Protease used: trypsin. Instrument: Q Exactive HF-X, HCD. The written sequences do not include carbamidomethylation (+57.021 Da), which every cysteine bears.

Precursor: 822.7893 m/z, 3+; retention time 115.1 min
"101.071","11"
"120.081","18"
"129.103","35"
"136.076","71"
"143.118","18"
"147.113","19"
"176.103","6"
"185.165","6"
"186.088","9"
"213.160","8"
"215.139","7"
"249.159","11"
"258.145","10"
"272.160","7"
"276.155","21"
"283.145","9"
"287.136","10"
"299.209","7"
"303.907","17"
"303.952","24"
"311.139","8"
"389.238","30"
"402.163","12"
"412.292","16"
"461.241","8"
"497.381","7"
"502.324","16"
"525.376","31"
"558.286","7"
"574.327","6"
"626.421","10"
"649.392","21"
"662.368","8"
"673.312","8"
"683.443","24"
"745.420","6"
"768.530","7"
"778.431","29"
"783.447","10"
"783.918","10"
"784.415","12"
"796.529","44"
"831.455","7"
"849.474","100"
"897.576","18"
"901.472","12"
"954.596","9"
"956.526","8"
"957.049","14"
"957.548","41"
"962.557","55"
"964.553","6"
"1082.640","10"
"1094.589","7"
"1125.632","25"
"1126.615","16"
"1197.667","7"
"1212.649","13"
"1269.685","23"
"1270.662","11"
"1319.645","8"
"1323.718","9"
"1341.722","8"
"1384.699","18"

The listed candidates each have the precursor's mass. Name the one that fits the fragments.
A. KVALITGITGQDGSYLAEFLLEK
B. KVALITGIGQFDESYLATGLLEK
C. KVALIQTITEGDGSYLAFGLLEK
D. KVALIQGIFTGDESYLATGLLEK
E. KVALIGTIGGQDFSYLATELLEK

Candidate A, KVALITGITGQDGSYLAEFLLEK.

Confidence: very high
Assignments: y1 (147.113), y2 (276.155), y3 (389.238), y4 (502.324), y5 (649.392), y6 (778.431), y7 (849.474), y8 (962.557), y9 (1125.632), y10 (1212.649), y11 (1269.685), y12 (1384.699), b3 (299.209), b4 (412.292), b5 (525.376), b6 (626.421), b7 (683.443), b8 (796.529), b9 (897.576), b10 (954.596), b11 (1082.640), b12 (1197.667), b14 (1341.722), y1-H2O (129.103), y2-H2O (258.145), y7-H2O (831.455), b14-H2O (1323.718), b14-H2O++ (662.368), a5 (497.381), a8 (768.530), int GQ (186.088), int IT (215.139), int ITG (272.160), int TGQ (287.136), int TGQD (402.163), int LAEF (461.241), Imm-Q (101.071), Imm-F (120.081), Imm-Y (136.076)